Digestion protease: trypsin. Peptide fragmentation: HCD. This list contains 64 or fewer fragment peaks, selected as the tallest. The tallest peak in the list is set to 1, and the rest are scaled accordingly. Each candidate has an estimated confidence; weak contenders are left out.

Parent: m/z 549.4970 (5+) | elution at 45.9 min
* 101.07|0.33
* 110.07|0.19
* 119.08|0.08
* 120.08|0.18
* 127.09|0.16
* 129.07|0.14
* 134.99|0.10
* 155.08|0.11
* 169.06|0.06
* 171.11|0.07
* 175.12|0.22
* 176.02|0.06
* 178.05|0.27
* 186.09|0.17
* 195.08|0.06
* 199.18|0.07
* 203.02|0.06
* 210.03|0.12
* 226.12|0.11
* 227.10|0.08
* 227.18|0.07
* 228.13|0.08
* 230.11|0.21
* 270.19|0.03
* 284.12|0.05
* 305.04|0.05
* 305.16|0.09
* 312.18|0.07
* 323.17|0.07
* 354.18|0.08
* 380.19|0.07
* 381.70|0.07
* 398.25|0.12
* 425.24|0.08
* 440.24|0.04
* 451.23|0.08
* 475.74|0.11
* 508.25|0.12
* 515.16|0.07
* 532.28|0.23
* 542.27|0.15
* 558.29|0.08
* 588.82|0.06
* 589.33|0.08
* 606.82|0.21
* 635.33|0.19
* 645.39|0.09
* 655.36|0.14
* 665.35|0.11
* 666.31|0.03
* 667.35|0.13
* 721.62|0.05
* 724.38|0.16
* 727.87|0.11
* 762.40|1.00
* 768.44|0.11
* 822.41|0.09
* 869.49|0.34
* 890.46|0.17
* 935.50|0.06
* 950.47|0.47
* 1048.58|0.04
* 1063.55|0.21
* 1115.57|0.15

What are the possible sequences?
GALRPGN(deam)GPEILLGQGPPQQPPQQHR [confident]

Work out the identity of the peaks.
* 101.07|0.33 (a(2))
* 110.07|0.19 (imm H)
* 119.08|0.08 (n/a)
* 120.08|0.18 (n/a)
* 127.09|0.16 (int PG-CO)
* 129.07|0.14 (b(2))
* 134.99|0.10 (n/a)
* 155.08|0.11 (int PG)
* 169.06|0.06 (n/a)
* 171.11|0.07 (int LG)
* 175.12|0.22 (y(1))
* 176.02|0.06 (n/a)
* 178.05|0.27 (n/a)
* 186.09|0.17 (int GQ)
* 195.08|0.06 (n/a)
* 199.18|0.07 (int IL-CO)
* 203.02|0.06 (n/a)
* 210.03|0.12 (n/a)
* 226.12|0.11 (int PQ)
* 227.10|0.08 (int PE)
* 227.18|0.07 (int IL)
* 228.13|0.08 (n/a)
* 230.11|0.21 (n/a)
* 270.19|0.03 (int LR)
* 284.12|0.05 (int GPE)
* 305.04|0.05 (n/a)
* 305.16|0.09 (n/a)
* 312.18|0.07 (y(2))
* 323.17|0.07 (int PPQ)
* 354.18|0.08 (b(8)-NH3++)
* 380.19|0.07 (int QGPP)
* 381.70|0.07 (y(6)++)
* 398.25|0.12 (b(4))
* 425.24|0.08 (n/a)
* 440.24|0.04 (y(3))
* 451.23|0.08 (int PPQQ)
* 475.74|0.11 (b(10)++)
* 508.25|0.12 (n/a)
* 515.16|0.07 (n/a)
* 532.28|0.23 (b(11)++)
* 542.27|0.15 (n/a)
* 558.29|0.08 (y(9)++)
* 588.82|0.06 (b(12)++)
* 589.33|0.08 (b(12)++ M+1)
* 606.82|0.21 (y(10)++)
* 635.33|0.19 (y(11)++)
* 645.39|0.09 (n/a)
* 655.36|0.14 (n/a)
* 665.35|0.11 (y(5))
* 666.31|0.03 (n/a)
* 667.35|0.13 (b(7))
* 721.62|0.05 (n/a)
* 724.38|0.16 (b(8))
* 727.87|0.11 (y(13)++)
* 762.40|1.00 (y(6))
* 768.44|0.11 (n/a)
* 822.41|0.09 (n/a)
* 869.49|0.34 (n/a)
* 890.46|0.17 (y(7))
* 935.50|0.06 (n/a)
* 950.47|0.47 (b(10))
* 1048.58|0.04 (n/a)
* 1063.55|0.21 (b(11))
* 1115.57|0.15 (y(9))